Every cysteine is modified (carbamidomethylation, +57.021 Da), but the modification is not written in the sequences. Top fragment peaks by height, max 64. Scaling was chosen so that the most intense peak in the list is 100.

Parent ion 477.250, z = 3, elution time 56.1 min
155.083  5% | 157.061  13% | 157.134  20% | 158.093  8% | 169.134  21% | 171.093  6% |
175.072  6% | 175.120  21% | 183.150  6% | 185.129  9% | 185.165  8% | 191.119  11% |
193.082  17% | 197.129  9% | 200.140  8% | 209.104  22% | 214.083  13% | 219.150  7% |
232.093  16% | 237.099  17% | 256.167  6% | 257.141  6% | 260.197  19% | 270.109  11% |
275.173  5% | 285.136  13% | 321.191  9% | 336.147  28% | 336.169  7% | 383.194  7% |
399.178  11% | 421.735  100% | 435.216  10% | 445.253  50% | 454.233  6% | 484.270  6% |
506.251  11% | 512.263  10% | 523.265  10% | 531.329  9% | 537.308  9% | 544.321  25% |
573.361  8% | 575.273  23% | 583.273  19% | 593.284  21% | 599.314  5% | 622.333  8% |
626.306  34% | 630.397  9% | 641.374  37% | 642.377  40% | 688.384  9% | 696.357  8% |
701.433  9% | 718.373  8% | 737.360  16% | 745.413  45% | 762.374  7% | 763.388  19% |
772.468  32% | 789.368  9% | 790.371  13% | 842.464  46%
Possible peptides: {"HFGGINYPVGGVGR": "99%"}
Mods: none; Formula: C65H96N20O17; Matched intensity: 23%; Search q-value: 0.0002; Protein match: prolycopene isomerase (CHLRE_16g651923v5, A0A2K3CSZ6); Protein's organism: Chlamydomonas reinhardtii; Measured neutral mass: 1428.728 Da
Interpreted peaks: y1 175.120 | y5 445.253 | y6 544.321 | y7 641.374 | y7 2+ 321.191 | b2 285.136 | b4 399.178 | b5 512.263 | b6 626.306 | b7 789.368 | y1-NH3 158.093 | a2 257.141 | a5 484.270

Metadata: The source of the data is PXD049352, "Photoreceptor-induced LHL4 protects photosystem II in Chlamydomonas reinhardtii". The sample is from Chlamydomonas reinhardtii. The study examines how the LHC-like protein LHL4, induced by UV-B and blue light photoreceptor signalling in Chlamydomonas reinhardtii, protects photosystem II under light stress. Crosslinking mass spectrometry was applied to LHL4-containing blue native gel bands from thylakoids to map its interaction with monomeric photosystem II core complexes. The proteins were cleaved with trypsin. Spectra were acquired on Orbitrap Exploris 480.